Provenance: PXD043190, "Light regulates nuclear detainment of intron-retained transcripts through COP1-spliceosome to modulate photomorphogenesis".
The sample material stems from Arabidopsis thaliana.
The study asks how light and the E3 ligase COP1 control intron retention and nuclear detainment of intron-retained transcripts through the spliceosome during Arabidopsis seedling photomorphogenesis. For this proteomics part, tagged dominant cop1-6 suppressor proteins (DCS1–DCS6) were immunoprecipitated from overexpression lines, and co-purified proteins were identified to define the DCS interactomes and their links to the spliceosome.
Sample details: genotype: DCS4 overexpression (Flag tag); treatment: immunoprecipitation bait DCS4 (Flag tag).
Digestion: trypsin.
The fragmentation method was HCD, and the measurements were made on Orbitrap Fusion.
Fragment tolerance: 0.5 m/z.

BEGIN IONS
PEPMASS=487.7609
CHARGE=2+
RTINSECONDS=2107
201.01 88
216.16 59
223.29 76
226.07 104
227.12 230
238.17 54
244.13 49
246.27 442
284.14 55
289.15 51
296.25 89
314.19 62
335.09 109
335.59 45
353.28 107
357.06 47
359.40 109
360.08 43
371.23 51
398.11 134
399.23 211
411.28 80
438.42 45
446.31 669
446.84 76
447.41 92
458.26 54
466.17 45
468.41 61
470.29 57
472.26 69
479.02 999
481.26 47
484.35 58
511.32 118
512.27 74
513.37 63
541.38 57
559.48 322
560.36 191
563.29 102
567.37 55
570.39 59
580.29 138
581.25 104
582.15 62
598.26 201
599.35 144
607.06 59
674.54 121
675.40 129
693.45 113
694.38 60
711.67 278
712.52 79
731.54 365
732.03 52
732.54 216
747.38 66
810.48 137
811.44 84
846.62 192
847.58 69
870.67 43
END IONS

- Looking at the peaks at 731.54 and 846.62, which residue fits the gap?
  For a gap of 115.08, the match is aspartate (D), with residue mass 115.03.

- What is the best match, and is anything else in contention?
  {"QDGDISLVK": "99%"}

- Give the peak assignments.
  {"a2": 216.16, "b2-NH3": 227.12, "b2": 244.13, "y2": 246.27, "b3-NH3": 284.14, "y3": 359.40, "b4-NH3": 399.23, "y4": 446.31, "prec-H2O²⁺": 479.02, "b5-H2O": 511.32, "y5-H2O": 541.38, "y5": 559.48, "b6-H2O": 598.26, "y6": 674.54, "y7": 731.54, "b8-H2O": 810.48, "y8": 846.62, "y8 isotope": 847.58}